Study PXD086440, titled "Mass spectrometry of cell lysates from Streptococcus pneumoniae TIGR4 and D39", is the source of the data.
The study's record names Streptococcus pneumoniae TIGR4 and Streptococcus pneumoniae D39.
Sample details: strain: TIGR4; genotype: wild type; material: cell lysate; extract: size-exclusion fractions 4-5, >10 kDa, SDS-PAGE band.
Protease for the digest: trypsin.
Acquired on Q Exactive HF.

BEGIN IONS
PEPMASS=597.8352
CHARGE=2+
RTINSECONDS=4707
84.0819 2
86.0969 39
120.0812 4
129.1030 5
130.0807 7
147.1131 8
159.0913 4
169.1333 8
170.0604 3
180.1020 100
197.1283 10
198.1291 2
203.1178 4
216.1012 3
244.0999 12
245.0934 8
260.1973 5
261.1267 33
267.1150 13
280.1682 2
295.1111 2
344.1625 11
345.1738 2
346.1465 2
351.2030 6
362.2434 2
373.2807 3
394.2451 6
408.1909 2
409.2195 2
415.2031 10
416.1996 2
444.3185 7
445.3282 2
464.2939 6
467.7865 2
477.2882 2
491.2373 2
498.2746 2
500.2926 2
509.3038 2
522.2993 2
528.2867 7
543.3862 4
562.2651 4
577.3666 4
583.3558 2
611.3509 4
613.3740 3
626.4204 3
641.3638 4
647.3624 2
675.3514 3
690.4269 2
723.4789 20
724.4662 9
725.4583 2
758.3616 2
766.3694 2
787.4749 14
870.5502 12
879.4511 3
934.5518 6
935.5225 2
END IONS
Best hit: IM[Oxidation]FPM[Oxidation]VALLK - near certain, 99%
PTMs: oxidation on M2 and oxidation on M5
Precursor mass error: +0.5 ppm
Matched intensity: 47%
Bond coverage: 8 of 9
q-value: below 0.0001
Protein match: Phosphoenolpyruvate-protein phosphotransferase (ptsI, A0A0H2ZMY1)
Location: 392-401
Fragment ions:
84.0819  immonium K-NH3
86.0969  immonium L/I
120.0812  immonium F
129.1030  y1-H2O
147.1131  y1
197.1283  b2-CH4SO
198.1291  b2-CH4SO isotope
260.1973  y2
261.1267  b2
344.1625  int(PM[Oxidation]V)
362.2434  y7-CH4SO²⁺
373.2807  y3
394.2451  y7²⁺
408.1909  b3
415.2031  int(PM[Oxidation]VA)
444.3185  y4
528.2867  int(PM[Oxidation]VAL)
543.3862  y5
626.4204  y6-CH4SO
690.4269  y6
723.4789  y7-CH4SO
787.4749  y7
870.5502  y8-CH4SO
934.5518  y8